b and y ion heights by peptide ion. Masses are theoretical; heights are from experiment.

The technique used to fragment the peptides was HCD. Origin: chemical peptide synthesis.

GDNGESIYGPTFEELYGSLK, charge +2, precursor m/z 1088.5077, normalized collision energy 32
> 1340.673 100% = y12
> 1503.737 68% = y13
> 1283.652 47% = y11
> 567.314 37% = y5
> 404.250 30% = y4
> 680.398 25% = y6
> 938.483 22% = y8
> 809.440 21% = y7
> 473.163 13% = b5
> 673.279 12% = b7
> 344.120 11% = b4
> 1085.551 11% = y9
> 560.195 9% = b6
> 147.113 7% = y1
> 260.197 7% = y2
> 287.099 7% = b3
> 836.342 6% = b8
> 1703.853 6% = y15
> 173.056 5% = b2
> 347.229 5% = y3
> 1616.821 5% = y14
> 642.330 3% = y11++
> 752.372 2% = y13++
> 852.430 2% = y15++
> 1186.599 2% = y10

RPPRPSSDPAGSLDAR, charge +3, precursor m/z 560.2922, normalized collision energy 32
> 447.233 100% = b8++
> 717.360 50% = b14++
> 246.156 45% = y2
> 786.410 35% = y8
> 761.884 9% = y15++
> 175.119 2% = y1
> 559.789 2% = b11++
> 618.321 2% = y6
> 893.459 2% = b8
> 254.161 1% = b2
> 393.709 1% = y8++
> 603.305 1% = b12++
> 752.879 1% = b15++

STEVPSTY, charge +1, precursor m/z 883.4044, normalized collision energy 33
> 467.214 100% = y4
> 283.129 50% = y2
> 318.130 45% = b3
> 189.087 17% = b2
> 182.081 12% = y1
> 370.161 11% = y3
> 417.198 8% = b4
> 566.282 7% = y5

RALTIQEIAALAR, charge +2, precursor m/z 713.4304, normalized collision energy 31
> 175.119 100% = y1
> 498.795 41% = b9++
> 812.462 41% = b7
> 614.398 36% = y6
> 1251.742 30% = b12
> 1067.621 28% = b10
> 1269.753 25% = y12
> 463.277 23% = b8++
> 342.214 21% = b6++
> 534.314 18% = b10++
> 683.420 15% = b6
> 996.584 15% = b9
> 871.500 14% = y8
> 1198.715 13% = y11
> 406.735 12% = b7++
> 1085.631 12% = y10
> 1180.705 12% = b11
> 984.584 11% = y9
> 743.441 10% = y7
> 925.547 10% = b8
> 501.314 9% = y5
> 555.361 8% = b5
> 246.156 7% = y2
> 430.277 7% = y4
> 442.277 6% = b4
> 228.146 5% = b2
> 341.230 5% = b3
> 359.240 5% = y3
> 590.856 5% = b11++
> 626.375 3% = b12++

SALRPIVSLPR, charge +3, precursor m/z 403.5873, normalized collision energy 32
> 525.843 100% = y9++
> 472.288 93% = y4
> 638.398 40% = b6
> 272.172 35% = y2
> 561.361 34% = y10++
> 781.493 33% = y7
> 571.356 25% = y5
> 428.262 20% = b4
> 159.076 19% = b2
> 175.119 19% = y1
> 263.161 17% = b5++
> 469.295 15% = b9++
> 385.256 10% = y3
> 737.467 6% = b7
> 214.634 5% = b4++
> 525.314 5% = b5
> 391.250 4% = y7++
> 824.499 4% = b8
> 684.440 3% = y6
> 319.703 1% = b6++

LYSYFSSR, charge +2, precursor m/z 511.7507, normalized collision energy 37
> 746.347 100% = y6
> 496.251 26% = y4
> 909.410 21% = y7
> 659.315 20% = y5
> 175.119 13% = y1
> 277.155 11% = b2
> 349.183 11% = y3
> 262.151 4% = y2
> 364.187 2% = b3

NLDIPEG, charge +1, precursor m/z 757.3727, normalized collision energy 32
> 302.135 100% = y3
> 228.134 98% = b2
> 343.161 80% = b3
> 205.082 5% = y2
> 456.245 3% = b4

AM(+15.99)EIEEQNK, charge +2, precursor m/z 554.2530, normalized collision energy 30
> 889.426 100% = y7
> 647.299 58% = y5
> 219.080 48% = b2
> 760.384 41% = y6
> 348.122 36% = b3
> 518.257 22% = y4
> 261.156 18% = y2
> 147.113 16% = y1
> 518.734 15% = y8++
> 389.214 10% = y3
> 461.206 7% = b4
> 590.249 2% = b5

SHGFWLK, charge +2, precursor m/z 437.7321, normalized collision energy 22
> 650.366 100% = y5
> 225.098 70% = b2
> 394.216 50% = y6++
> 728.352 24% = b6
> 147.113 23% = y1
> 615.267 15% = b5
> 260.197 6% = y2
> 593.345 5% = y4
> 282.120 4% = b3
> 446.276 4% = y3
> 429.188 3% = b4
> 308.137 2% = b5++

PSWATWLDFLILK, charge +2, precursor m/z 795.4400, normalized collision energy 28
> 1148.671 100% = y9
> 1047.624 68% = y8
> 1219.708 58% = y10
> 861.544 57% = y7
> 185.092 51% = b2
> 371.171 45% = b3
> 442.208 45% = b4
> 260.197 44% = y2
> 748.460 35% = y6
> 633.433 33% = y5
> 147.113 28% = y1
> 1405.788 28% = y11
> 543.256 20% = b5
> 373.281 19% = y3
> 1492.820 17% = y12
> 1217.599 15% = b10
> 957.446 14% = b8
> 486.365 13% = y4
> 729.336 8% = b6
> 1104.515 8% = b9
> 703.398 3% = y11++
> 842.420 3% = b7
> 1330.683 3% = b11

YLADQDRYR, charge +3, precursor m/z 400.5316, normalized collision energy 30
> 462.220 100% = y7++
> 518.762 59% = y8++
> 369.188 39% = y5++
> 247.645 17% = y3++
> 175.119 10% = y1
> 426.702 9% = y6++
> 463.219 7% = b4
> 277.155 3% = b2
> 338.182 3% = y2
> 494.283 2% = y3